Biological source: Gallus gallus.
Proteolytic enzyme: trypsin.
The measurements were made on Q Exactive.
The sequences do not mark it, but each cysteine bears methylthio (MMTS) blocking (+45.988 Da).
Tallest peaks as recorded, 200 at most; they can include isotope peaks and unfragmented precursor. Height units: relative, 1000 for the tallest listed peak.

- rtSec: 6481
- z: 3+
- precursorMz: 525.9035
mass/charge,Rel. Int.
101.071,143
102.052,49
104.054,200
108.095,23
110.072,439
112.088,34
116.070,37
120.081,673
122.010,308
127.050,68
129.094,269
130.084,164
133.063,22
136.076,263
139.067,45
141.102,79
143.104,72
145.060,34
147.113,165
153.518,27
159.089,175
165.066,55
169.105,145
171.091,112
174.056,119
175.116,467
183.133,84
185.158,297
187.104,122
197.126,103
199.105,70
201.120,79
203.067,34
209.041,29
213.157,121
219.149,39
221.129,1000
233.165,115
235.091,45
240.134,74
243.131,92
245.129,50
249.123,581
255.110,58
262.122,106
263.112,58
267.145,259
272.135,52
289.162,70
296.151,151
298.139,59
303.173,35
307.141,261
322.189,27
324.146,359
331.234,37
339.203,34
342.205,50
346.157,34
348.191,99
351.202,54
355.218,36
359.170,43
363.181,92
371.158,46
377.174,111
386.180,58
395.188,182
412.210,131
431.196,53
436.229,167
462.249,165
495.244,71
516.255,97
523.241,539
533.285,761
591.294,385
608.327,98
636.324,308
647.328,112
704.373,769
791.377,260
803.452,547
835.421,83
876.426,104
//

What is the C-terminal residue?
The residue is arginine (R).

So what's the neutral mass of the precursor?
By the relation M = (m/z − 1.00728) × 3, M is 1574.689 Da.

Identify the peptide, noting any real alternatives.
HWAQICSGNPFNR (confident, 99%)

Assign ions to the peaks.
533.285 = y4, 120.081 = imm F, 523.241 = b4, 175.116 = y1, 110.072 = imm H, 324.146 = b2, 636.324 = b5, 791.377 = y7, 267.145 = y4(2+), 395.188 = b3, 159.089 = imm W, 436.229 = y3, 296.151 = a2, 101.071 = imm Q, 647.328 = y5, 377.174 = b3-18, 262.122 = b4(2+), 608.327 = a5, 516.255 = y4-17, 495.244 = a4, 289.162 = y2, 386.180 = internal WAQ, 272.135 = y2-17, 359.170 = internal NPF, 112.088 = imm R-17
Likely interfering peptide: TFVLEVMGR, charge 2, m/z 526.28; its peaks: 249.123 = b2, 348.191 = b3, 363.181 = y3, 462.249 = y4, 591.294 = y5, 704.373 = y6